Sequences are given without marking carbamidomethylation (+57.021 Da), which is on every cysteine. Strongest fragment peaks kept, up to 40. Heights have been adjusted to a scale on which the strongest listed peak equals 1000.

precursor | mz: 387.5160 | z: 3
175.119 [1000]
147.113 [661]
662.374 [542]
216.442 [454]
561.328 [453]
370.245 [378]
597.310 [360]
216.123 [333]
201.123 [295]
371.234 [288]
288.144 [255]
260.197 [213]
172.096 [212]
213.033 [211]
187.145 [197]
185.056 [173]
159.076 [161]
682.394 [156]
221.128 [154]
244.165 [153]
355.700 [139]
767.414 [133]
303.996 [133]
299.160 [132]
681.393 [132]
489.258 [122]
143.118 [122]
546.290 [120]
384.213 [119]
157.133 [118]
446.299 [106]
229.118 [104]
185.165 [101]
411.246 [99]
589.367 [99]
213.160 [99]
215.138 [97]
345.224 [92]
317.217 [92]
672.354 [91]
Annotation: 175.119 is y1 +R, 411.246 is y3 +HV, 597.310 is y5 +GE, 299.160 is y5 2+, 355.700 is y6 2+ +L, 767.414 is y7 +G, 384.213 is y7 2+
Possible sequences:
* DDYGLGEHVR (confidence 99%)
PTMs: none
Calculated mass: 1159.5258 Da
Precursor mass error: +0.3 ppm
Bonds covered: 5 of 9
Stretches of unproven order: D1-Y3, G6-E7, H8-V9

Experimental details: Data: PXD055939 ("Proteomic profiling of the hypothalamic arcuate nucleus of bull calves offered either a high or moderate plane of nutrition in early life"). The sample was taken from Bos taurus. Sample conditions: material: hypothalamic arcuate nucleus. Proteolysis was carried out with trypsin. The instrument was Q Exactive HF, and the fragmentation method was HCD.